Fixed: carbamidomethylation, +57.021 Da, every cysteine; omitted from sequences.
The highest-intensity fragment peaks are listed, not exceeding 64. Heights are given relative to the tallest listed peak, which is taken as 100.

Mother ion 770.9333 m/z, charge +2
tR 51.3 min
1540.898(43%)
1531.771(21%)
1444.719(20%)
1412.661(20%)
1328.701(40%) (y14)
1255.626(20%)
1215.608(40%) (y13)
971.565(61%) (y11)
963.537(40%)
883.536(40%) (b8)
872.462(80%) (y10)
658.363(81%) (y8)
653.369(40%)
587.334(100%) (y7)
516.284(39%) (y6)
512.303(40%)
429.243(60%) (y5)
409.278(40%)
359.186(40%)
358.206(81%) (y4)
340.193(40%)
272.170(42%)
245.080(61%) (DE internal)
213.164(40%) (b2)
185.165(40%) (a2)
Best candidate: LVLDEVTLAASAPGGK
Probability: 99%
Mods: none; Elemental formula: C68H117N17O23; Monoisotopic mass: 1539.8508 Da; Cleavages seen: 9 of 15; Residues the ladder does not order: L1-V2, D4-E5, T7-L8, P13-K16

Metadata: The protease used was trypsin.